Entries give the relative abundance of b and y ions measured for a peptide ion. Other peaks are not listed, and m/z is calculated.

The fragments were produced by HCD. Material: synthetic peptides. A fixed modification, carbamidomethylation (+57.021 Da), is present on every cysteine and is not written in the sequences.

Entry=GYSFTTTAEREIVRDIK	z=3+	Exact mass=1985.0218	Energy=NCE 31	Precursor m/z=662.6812
m/z            интенсивность  отнесение
147.113        76             y1
221.092        290            b2
260.197        168            y2
308.124        166            b3
375.224        11             y3
514.814        34             y8²⁺
531.325        4              y4
556.240        9              b5
579.336        20             y9²⁺
614.854        46             y10²⁺
630.393        11             y5
665.378        111            y11²⁺
715.902        290            y12²⁺
743.477        10             y6
766.426        644            y13²⁺
829.373        14             b8
839.960        390            y14²⁺
863.923        158            b15²⁺
872.520        9              y7
883.476        999            y15²⁺
920.465        10             b16²⁺
958.415        37             b9

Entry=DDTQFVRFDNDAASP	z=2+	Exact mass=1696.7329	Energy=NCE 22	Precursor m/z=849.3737
m/z            интенсивность  отнесение
116.071        614            y1
203.103        999            y2
231.061        20             b2
274.140        57             y3
332.109        33             b3
345.177        15             y4
460.167        42             b4
562.754        5              b9²⁺
607.236        85             b5
619.775        16             b10²⁺
677.289        225            b11²⁺
689.274        23             y7
706.304        94             b6
712.807        473            b12²⁺
748.326        566            b13²⁺
791.842        856            b14²⁺
836.342        13             y8
862.405        84             b7
992.443        78             y9
1009.474       45             b8
1091.512       33             y10
1124.501       64             b9
1238.544       61             b10
1238.580       61             y11
1353.571       61             b11
1424.608       106            b12
1495.645       440            b13
1582.677       256            b14

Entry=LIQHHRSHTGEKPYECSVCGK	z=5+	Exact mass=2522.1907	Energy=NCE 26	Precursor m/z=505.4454
m/z            интенсивность  отнесение
204.134        55             y2
227.175        80             b2
355.652        46             y6²⁺
364.165        259            y3
463.233        174            y4
505.559        999            y13³⁺
550.265        225            y5
605.308        53             b15³⁺
648.831        47             b11²⁺
658.651        126            b16³⁺
677.976        50             y17³⁺
687.662        209            b17³⁺
707.310        76             y12²⁺
710.296        87             y6
723.662        62             y18³⁺

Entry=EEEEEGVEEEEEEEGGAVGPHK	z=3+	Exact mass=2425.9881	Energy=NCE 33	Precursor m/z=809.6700
m/z            интенсивность  отнесение
147.113        60             y1
259.092        999            b2
269.161        14             y5²⁺
284.172        119            y2
333.190        15             y7²⁺
361.701        16             y8²⁺
381.224        179            y3
388.135        357            b3
438.246        579            y4
490.743        16             y10²⁺
517.178        118            b4
537.314        192            y5
608.352        97             y6
619.786        26             y12²⁺
646.220        59             b5
665.373        129            y7
684.307        40             y13²⁺
703.242        18             b6
722.394        519            y8
748.829        104            y14²⁺
802.310        61             b7
851.437        305            y9
891.395        54             y17²⁺
931.353        89             b8
955.916        27             y18²⁺
980.480        272            y10
1060.395       43             b9
1109.522       210            y11
1238.565       178            y12
1367.607       138            y13
1496.650       128            y14

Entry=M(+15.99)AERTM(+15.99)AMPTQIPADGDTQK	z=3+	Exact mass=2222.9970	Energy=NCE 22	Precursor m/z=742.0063
m/z            интенсивность  отнесение
147.113        7              y1
376.219        10             y3
376.657        10             b6²⁺
412.175        120            b7²⁺
416.196        385            y8²⁺
472.738        42             y9²⁺
477.696        110            b8²⁺
526.222        30             b9²⁺
548.267        23             y5
576.746        77             b10²⁺
635.817        260            y12²⁺
640.775        380            b11²⁺
663.294        27             y6
697.317        593            b12²⁺
701.338        16             y13²⁺
734.332        26             y7
745.844        10             b13²⁺
752.307        11             b6
823.344        55             b7
831.384        999            y8
944.468        96             y9
954.384        382            b8
1003.470       10             y18²⁺
1072.527       44             y10
1152.485       22             b10
1173.575       17             y11
1270.627       112            y12
1280.543       45             b11
1393.627       102            b12

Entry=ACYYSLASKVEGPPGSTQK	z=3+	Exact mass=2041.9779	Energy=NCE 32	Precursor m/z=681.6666
m/z            интенсивность  отнесение
147.113        68             y1
232.075        999            b2
275.171        50             y2
309.166        16             y6²⁺
357.693        108            y7²⁺
376.219        76             y3
395.138        229            b3
463.251        42             y4
500.259        6              y10²⁺
520.273        73             y5
558.202        18             b4
564.306        64             y11²⁺
607.822        143            y12²⁺
617.325        286            y6
643.341        205            y13²⁺
645.234        7              b5
699.883        144            y14²⁺
714.378        396            y7
743.399        471            y15²⁺
758.318        16             b6
771.400        571            y8
824.931        505            y16²⁺
829.355        13             b7
900.442        421            y9
906.462        569            y17²⁺
916.387        8              b8
986.478        14             y18²⁺
999.511        313            y10
1044.482       8              b9
1127.605       71             y11
1143.550       13             b10
1214.638       138            y12
1272.593       9              b11
1285.675       76             y13
1329.614       9              b12
1398.759       11             y14
1485.791       24             y15
1648.854       5              y16

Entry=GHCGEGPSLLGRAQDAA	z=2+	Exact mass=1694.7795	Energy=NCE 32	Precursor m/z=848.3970
m/z            интенсивность  отнесение
195.088        999            b2
355.118        367            b3
412.140        92             b4
541.182        282            b5
598.204        149            b6
631.316        25             y6
646.812        16             b13²⁺
688.337        302            y7
710.841        97             b14²⁺
751.357        77             y15²⁺
768.355        252            b15²⁺
782.289        14             b8
801.421        207            y8
803.873        214            b16²⁺
819.886        105            y16²⁺
895.373        73             b9
914.505        74             y9
1001.537       25             y10
1008.457       98             b10
1098.590       320            y11
1155.612       544            y12
1221.579       14             b12
1284.654       75             y13
1341.676       400            y14
1501.706       369            y15

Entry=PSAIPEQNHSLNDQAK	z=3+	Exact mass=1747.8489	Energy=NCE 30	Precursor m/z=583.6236
m/z            интенсивность  отнесение
147.113        186            y1
185.092        102            b2
218.150        49             y2
256.129        261            b3
346.208        59             y3
369.213        106            b4
531.254        35             b10²⁺
575.278        125            y5
577.781        53             y10²⁺
688.362        35             y6
690.829        999            y12²⁺
747.371        105            y13²⁺
775.394        141            y7
782.889        141            y14²⁺
826.405        243            y15²⁺
1380.650       45             y12

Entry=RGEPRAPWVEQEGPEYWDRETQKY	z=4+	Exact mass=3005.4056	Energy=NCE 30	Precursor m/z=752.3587
m/z            интенсивность  отнесение
182.081        194            y1
214.130        12             b2
298.667        70             b5²⁺
310.176        403            y2
334.185        45             b6²⁺
343.172        362            b3
393.540        26             b10³⁺
412.717        162            y6²⁺
436.227        16             b11³⁺
438.235        24             y3
470.230        11             y7²⁺
475.751        50             b8²⁺
479.241        45             b12³⁺
498.248        44             b13³⁺
525.286        144            b9²⁺
530.599        12             b14³⁺
539.282        26             y4
563.270        56             y8²⁺
573.613        29             b15³⁺
589.807        258            b10²⁺
627.967        13             b16³⁺
644.801        112            y9²⁺
653.836        248            b11²⁺
668.325        26             y5
689.994        14             b17³⁺
718.357        468            b12²⁺
746.868        999            b13²⁺
757.849        66             y11²⁺
780.370        63             b19³⁺
780.690        87             y18³⁺
786.360        98             y12²⁺
795.395        20             b14²⁺
823.384        140            b20³⁺
857.067        256            b21³⁺
859.916        634            b15²⁺
888.754        155            y21³⁺
899.753        902            b22³⁺
914.910        16             y14²⁺
939.453        62             y7
941.448        164            b16²⁺
942.451        312            b23³⁺
979.432        40             y15²⁺
1034.487       17             b17²⁺
1092.001       88             b18²⁺
1125.532       72             y8
1288.596       39             y9

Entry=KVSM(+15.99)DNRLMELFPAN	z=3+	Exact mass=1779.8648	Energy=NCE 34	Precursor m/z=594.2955
m/z            интенсивность  отнесение
133.061        999            y1
204.098        106            y2
228.171        53             b2
301.151        450            y3
315.203        17             b3
546.270        94             b9²⁺
610.792        506            b10²⁺
660.324        28             y11²⁺
667.334        608            b11²⁺
740.868        492            b12²⁺
789.394        48             b13²⁺
824.913        40             b14²⁺
1220.576       29             b10
1333.660       24             b11